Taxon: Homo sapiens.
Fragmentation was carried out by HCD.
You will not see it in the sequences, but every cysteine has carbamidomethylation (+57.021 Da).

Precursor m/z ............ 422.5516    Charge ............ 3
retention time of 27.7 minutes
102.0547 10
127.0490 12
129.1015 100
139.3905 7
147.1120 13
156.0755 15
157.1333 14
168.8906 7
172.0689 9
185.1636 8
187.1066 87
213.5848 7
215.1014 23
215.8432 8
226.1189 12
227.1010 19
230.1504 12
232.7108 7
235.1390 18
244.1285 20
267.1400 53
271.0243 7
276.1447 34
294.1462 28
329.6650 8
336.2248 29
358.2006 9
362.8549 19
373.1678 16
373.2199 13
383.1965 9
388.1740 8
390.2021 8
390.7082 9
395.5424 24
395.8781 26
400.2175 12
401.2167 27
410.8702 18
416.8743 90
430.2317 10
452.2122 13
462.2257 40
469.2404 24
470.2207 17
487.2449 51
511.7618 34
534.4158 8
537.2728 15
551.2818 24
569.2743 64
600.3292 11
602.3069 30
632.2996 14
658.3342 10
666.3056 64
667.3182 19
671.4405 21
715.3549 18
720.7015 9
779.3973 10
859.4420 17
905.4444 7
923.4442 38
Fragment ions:
129.10	y1-18
416.87	precursor-17(3+)
187.11	internal-DV-28
666.31	y5
569.27	y10(2+)
267.14	y4-18(2+)
487.24	b5
462.23	y8(2+)
923.44	y8
511.76	y9(2+)
276.14	y4(2+)
602.31	y5-64
294.15	y2
401.22	precursor-64(3+)
551.28	y4
469.24	b5-18
215.10	internal-DV
244.13	b2
227.10	b2-17
715.35	b7
859.44	y8-64
470.22	b5-17
373.17	internal-DEK
537.27	y10-64(2+)
147.11	y1
400.22	b4
230.15	y2-64
226.12	b2-18
600.33	b6
779.40	y6
102.05	imm(E)
383.20	b4-17
358.20	y6-64(2+)
390.20	y6(2+)
905.44	y8-18
Leading candidate: KDVGSLDEKM[+15.9949]K, almost certain, 99%
PTMs: oxidation on M10
Monoisotopic mass: 1264.6333 Da
Error: -0.3 ppm
Share of listed intensity explained: 73%
Precursor neutral mass: 1264.633 Da